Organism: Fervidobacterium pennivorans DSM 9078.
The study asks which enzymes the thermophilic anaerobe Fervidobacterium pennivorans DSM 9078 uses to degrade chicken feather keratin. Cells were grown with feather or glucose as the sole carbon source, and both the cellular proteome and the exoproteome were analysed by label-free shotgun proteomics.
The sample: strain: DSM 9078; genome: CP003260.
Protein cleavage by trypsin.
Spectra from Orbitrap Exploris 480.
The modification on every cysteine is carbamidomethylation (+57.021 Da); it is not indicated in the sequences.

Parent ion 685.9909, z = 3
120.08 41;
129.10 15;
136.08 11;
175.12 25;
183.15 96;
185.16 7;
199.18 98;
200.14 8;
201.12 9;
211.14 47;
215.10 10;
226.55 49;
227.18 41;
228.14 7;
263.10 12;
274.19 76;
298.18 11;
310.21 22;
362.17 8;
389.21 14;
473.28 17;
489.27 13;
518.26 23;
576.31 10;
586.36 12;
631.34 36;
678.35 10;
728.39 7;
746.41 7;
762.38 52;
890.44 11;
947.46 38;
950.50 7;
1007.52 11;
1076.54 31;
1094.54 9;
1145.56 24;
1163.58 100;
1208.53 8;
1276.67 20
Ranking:
1. LIFDVEMNM(ox)GQMLEDVR (70%)
2. LIFDVEM(ox)NMGQMLEDVR (25%)
From protein: 2-oxoacid:ferredoxin oxidoreductase, alpha subunit (Ferpe_0349, H9UAE7) | Organism: Fervidobacterium pennivorans
Fragment assignments (first sequence):
y1 +R	175.12
y2 +V	274.19
y3 +D	389.21
y4 +E	518.26
y5 +L	631.34
y6 +M	762.38
y7 +Q	890.44
y8 +G	947.46
y10 +NM(ox)	1208.53
b2 +LI	227.18
b4 +FD	489.27
a2	199.18
int DV	215.10
int FD	263.10
int FDV	362.17
F immonium	120.08